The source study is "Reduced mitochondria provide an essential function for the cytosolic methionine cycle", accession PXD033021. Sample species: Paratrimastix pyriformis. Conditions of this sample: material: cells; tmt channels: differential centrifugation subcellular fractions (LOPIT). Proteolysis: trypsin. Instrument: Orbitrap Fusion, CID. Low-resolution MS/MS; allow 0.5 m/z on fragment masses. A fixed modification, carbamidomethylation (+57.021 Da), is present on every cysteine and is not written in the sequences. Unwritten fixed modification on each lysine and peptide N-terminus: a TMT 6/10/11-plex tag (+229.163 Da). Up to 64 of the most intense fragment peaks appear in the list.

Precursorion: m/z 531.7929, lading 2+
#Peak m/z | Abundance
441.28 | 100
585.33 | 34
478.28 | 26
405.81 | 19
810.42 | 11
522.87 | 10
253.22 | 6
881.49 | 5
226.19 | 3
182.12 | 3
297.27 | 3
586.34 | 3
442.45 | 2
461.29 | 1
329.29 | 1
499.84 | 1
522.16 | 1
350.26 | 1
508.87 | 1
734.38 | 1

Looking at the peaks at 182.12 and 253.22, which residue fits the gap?
The match is alanine (A): gap 71.10, residue mass 71.04.

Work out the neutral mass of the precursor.
1061.571 Da, where the mass equals 2 times (m/z − 1.00728).

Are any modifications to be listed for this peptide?
No modifications to list.

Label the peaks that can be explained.
182.12 is y1, 253.22 is y2, 478.28 is y4, 734.38 is y7, 329.29 is b1, 585.33 is b4, 810.42 is b6, 881.49 is b7, 522.87 is prec-18^2, 586.34 is b4 13C

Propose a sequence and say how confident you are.
1. VAGQPQAY - almost certain

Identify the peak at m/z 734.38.
m/z: 734.38 | Ion: y7 | Description: the last 7 residues (AGQPQAY), charge 1+